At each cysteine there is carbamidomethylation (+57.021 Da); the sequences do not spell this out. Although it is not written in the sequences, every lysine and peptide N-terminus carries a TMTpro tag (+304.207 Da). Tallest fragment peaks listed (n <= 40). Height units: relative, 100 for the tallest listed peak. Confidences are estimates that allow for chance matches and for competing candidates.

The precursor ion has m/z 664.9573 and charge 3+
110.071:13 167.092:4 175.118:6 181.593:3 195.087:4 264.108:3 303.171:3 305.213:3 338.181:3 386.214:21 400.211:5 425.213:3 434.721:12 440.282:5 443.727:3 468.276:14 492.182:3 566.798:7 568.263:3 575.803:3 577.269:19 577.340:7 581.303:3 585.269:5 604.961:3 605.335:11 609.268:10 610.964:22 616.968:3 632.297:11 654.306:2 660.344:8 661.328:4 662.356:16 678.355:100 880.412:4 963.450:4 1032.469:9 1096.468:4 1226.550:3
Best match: YHGHS(+79.97)M(+15.99)SDPGVSYR [fairly confident, 90%]; YHGHSM(+15.99)S(+79.97)DPGVSYR [doubtful, 10%]
Too few site-determining ions to place the modification firmly.
Precursor mass error: -1.1 ppm; Cleavages seen: 10 of 13; From protein: Pyruvate dehydrogenase E1 component subunit alpha, somatic form, mitochondrial (Pdha1, P35486); Position in protein: 289-302; Neutral mass: 1991.850 Da; Residues whose order the peaks leave open: S5-M6, S7-D8, G10-V11
Identified fragments for the leading candidate:
- 110.071: H immonium
- 167.092: int HG-CO
- 175.118: y1
- 195.087: int HG
- 303.171: b2++
- 305.213: intact tag
- 338.181: y2
- 400.211: b4++
- 425.213: y3
- 434.721: b5-H3PO4++
- 440.282: a1
- 468.276: b1
- 577.340: a2
- 581.303: y5
- 605.335: b2
- 609.268: b8-H3PO4++
- 632.297: prec-H3PO4+++
- 660.344: y6-H2O
- 661.328: y6-NH3
- 662.356: b3
- 678.355: y6
- 880.412: y8
- 963.450: y9-CH4SO
- 1096.468: y10-H3PO4

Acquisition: Origin (species): Mus musculus. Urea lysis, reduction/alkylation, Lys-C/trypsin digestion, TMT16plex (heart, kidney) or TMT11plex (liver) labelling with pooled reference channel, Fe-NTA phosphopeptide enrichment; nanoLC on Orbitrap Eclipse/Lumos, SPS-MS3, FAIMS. Proteolytic enzyme: trypsin. Fragmentation was carried out by HCD.